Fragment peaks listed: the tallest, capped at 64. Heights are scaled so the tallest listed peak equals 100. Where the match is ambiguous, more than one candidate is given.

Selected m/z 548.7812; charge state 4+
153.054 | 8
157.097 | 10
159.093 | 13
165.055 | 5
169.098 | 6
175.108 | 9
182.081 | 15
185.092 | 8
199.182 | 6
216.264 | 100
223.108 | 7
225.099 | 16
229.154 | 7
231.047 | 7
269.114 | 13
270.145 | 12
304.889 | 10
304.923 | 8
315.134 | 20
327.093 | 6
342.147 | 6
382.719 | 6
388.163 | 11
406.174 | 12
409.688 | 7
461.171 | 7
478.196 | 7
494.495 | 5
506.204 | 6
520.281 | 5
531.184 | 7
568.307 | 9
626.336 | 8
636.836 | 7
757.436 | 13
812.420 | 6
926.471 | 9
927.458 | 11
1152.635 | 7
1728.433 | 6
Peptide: (+42.01)-ATTSSHLNWLIIRNHHSY
Certainty: 90%
Mods: acetylation on the N-terminus
Elemental formula: C98H146N30O28
Monoisotopic mass: 2191.0923 Da
Intensity explained: 23%
Cleavages seen: 8 of 17
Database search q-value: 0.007
Organism: Hermetia illucens
Observed mass: 2191.096 Da
Residues the ladder does not order: A1-T3, H6-W9, I12-H15
Fragment annotation: {"159.093": "immonium W", "182.081": "y1", "269.114": "y2", "388.163": "y3-H2O", "406.174": "y3", "520.281": "y8^2", "568.307": "y13^3", "626.336": "y15^3", "926.471": "y7", "1152.635": "y9"}

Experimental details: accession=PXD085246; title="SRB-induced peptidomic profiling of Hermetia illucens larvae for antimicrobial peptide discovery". Source organism: Hermetia illucens. Whole larvae collected 24 h after injection were ground in liquid nitrogen and lysed in 8 M urea with protease inhibitor, sonicated and centrifuged; peptides were collected by ultrafiltration and analysed by EASY-nLC 1200 nanoLC-MS/MS on a Q Exactive HF-X. The sample: material: whole larvae; time: fifth-instar larvae, 24 h after challenge; treatment: untreated control; extract: 8 M urea lysate, ultrafiltration filtrate (peptides). Protease digestion: not performed. Recorded with HCD fragmentation (instrument: Q Exactive HF-X).